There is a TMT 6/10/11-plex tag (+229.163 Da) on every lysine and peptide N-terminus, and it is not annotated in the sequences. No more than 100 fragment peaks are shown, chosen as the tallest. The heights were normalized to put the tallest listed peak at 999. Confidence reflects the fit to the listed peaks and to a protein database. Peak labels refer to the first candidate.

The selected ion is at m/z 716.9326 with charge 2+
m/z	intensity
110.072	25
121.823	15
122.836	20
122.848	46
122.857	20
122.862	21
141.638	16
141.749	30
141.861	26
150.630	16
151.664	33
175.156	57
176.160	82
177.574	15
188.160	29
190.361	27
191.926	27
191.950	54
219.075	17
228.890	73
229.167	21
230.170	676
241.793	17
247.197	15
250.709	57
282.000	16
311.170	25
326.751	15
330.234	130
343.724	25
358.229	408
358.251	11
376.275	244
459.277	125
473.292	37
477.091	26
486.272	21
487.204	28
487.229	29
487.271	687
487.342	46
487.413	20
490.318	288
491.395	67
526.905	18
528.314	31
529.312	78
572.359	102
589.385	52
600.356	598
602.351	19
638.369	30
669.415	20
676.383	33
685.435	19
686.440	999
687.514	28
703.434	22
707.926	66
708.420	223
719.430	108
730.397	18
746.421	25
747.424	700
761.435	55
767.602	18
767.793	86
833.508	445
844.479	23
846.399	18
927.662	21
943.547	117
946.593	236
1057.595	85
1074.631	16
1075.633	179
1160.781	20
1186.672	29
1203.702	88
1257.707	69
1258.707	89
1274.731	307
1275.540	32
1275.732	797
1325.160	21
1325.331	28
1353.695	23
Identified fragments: 230.170 whole tag | 311.170 int(PVN) | 330.234 a1 | 343.724 y4^2 | 358.229 b1 | 376.275 y1 | 459.277 a2 | 473.292 y2-NH3 | 487.271 b2 | 490.318 y2 | 529.312 y7-H2O^2 | 572.359 a3 | 589.385 y3 | 600.356 b3 | 669.415 y4-NH3 | 686.440 y4 | 707.926 prec-H2O^2 | 708.420 prec-NH3^2 | 719.430 a4 | 730.397 b4-NH3 | 747.424 b4 | 833.508 y5 | 844.479 b5 | 943.547 b6 | 946.593 y6 | 1057.595 b7 | 1075.633 y7
Suggested sequence: QEIFPVNK - 99%
Modifications: only the fixed ones
Molecular formula: C61[13C]8H111N13[15N]2O17
Calculated monoisotopic mass: 1431.8491 Da
Mass error: +1.0 ppm
Matched intensity: 69%
Bonds covered: 7 of 7
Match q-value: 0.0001
Precursor neutral mass: 1431.851 Da
Residues the ladder does not order: none

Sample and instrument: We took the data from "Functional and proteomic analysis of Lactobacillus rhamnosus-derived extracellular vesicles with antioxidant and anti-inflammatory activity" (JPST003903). Taxon: Lacticaseibacillus rhamnosus. Recorded for this sample: strain: BS-Pro-8 (KCTC 15876BP); material: bacterial vesicles (extracellular vesicles and cell-derived vesicles, pooled); method: TMT 6-plex, nano-LC C18, Orbitrap Exploris 480; tmt channels: extracellular vesicles and cell-derived vesicles. Protease used: trypsin. Fragment ions were generated by HCD.